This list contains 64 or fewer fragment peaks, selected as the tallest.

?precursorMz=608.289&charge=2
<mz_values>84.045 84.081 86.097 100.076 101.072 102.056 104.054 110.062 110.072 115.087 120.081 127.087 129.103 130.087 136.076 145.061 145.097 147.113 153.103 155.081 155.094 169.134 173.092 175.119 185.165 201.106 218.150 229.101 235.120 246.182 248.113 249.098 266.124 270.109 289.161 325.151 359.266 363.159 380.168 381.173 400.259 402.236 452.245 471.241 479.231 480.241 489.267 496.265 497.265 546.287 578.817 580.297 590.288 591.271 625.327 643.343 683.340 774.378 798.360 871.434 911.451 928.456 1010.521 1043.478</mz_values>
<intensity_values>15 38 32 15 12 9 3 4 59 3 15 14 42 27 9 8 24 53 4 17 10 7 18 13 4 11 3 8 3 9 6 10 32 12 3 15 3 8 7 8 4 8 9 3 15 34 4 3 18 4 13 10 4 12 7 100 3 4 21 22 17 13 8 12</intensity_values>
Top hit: ATN[Deamidated]GPMPGSGPTK
Match confidence: confident
Molecular formula: C50H82N14O19S | Intensity explained: 43% | From protein: Oligophrenin-1 (OPHN1, O60890) | Protein positions: 688-700 | Species: Homo sapiens | Neutral mass: 1214.563 Da | Order not shown by the fragments: A1-T2, G10-T12
Peaks accounted for:
147.113 y1
402.236 y4
489.267 y5
546.287 y6
643.343 y7
774.378 y8
871.434 y9
928.456 y10
1043.478 y11
173.092 b2
129.103 y1-H2O
130.087 y1-NH3
625.327 y7-H2O
155.081 b2-H2O
270.109 b3-H2O
145.097 a2
84.081 imm(K-NH3)
104.054 imm(M)

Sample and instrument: organism=Homo sapiens. Proteins were digested with trypsin. Peptides were fragmented with HCD.